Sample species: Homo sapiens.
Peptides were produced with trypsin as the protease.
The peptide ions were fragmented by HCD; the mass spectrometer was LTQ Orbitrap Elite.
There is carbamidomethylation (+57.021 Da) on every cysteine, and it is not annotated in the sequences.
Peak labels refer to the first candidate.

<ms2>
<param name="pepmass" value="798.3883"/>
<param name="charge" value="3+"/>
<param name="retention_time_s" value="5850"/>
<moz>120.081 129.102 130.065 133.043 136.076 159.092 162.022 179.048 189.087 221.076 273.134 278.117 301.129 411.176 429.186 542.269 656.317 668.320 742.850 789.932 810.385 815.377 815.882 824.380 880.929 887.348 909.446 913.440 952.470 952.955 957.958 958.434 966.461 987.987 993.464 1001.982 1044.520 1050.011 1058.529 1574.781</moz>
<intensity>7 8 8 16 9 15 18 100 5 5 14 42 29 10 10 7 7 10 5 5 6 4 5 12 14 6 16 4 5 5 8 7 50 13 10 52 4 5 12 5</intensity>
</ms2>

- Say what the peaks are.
  y1 (179.048) | b16^2 (1001.982) | b15^2 (966.461) | y2 (278.117) | b2 (301.129) | y8 (909.446) | immonium C(cam) (133.043) | immonium W (159.092) | a2 (273.134) | b13^2 (880.929) | b12^2 (824.380) | b17^2 (1058.529) | y9-17 (993.464) | b3-18 (411.176) | b3 (429.186) | immonium Y (136.076) | b15-17^2 (957.958) | b5 (656.317) | b4 (542.269) | b17-17^2 (1050.011) | b11^2 (742.850) | b12-17^2 (815.882) | b12-18^2 (815.377)

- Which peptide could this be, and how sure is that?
  HYQINQQWERTYLGNALVC
Chance of being right: 99%

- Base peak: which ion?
  The peak at m/z 179.048 is assigned to y1, which represents the last residue (C), charge 1+.